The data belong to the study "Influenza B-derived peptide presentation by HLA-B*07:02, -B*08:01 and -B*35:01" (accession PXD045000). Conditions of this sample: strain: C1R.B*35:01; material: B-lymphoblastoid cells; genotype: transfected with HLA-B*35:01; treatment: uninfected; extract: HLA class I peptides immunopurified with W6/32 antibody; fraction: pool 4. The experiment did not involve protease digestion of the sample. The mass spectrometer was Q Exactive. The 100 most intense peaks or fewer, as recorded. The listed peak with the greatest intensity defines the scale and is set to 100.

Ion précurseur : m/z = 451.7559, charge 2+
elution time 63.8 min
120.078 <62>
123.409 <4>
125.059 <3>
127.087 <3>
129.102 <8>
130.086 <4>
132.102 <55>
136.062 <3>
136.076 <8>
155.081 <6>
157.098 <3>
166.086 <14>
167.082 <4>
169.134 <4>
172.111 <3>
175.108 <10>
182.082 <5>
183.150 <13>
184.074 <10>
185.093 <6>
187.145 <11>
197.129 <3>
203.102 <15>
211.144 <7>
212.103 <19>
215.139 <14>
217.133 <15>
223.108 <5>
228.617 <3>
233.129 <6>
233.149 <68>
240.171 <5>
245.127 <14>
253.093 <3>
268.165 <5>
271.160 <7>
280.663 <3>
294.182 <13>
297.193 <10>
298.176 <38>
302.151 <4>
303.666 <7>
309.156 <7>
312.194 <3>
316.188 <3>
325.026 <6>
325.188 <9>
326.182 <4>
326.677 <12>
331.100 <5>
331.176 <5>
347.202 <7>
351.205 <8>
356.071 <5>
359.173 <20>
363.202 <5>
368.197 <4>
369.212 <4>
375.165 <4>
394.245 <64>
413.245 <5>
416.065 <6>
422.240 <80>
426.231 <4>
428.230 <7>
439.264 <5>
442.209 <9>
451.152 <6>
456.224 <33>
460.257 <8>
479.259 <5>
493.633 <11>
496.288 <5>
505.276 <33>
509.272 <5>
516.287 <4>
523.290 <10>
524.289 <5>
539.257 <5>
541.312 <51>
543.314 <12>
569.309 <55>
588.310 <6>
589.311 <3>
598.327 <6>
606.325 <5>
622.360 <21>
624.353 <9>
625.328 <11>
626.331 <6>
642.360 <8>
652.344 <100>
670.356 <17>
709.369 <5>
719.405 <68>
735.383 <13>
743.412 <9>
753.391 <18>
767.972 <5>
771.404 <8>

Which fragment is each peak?
  132.102 y1
  233.149 y2
  245.127 b2
  302.151 b3
  359.173 b4
  456.224 b5
  569.309 b6
  670.356 b7
  771.404 b8
  215.139 y2-H2O
  316.188 y3-H2O
  652.344 b7-H2O
  753.391 b8-H2O
  217.133 a2
  331.176 a4
  428.230 a5
  541.312 a6
  642.360 a7
  743.412 a8
  212.103 int(PGG)
  268.165 int(GPI)
  294.182 int(PIT-H2O)
  309.156 int(PGGP)
  312.194 int(PIT)
  325.188 int(GGPI)
  369.212 int(GPIT)
  422.240 int(PGGPI)
  523.290 int(PGGPIT)
  524.289 int(PGGPIT) M+1

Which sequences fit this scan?
* FPGGPITTL | 0.95

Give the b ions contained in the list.
b2, b3, b4, b5, b6, b7 and b8.

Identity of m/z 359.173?
The annotation at m/z 359.173 is b4, which stands for the first 4 residues (FPGG), charge 1+.

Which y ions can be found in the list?
y1 and y2.

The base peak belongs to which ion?
You are looking at b7-H2O at m/z 652.344, which corresponds to the first 7 residues (FPGGPIT), charge 1+ after loss of water.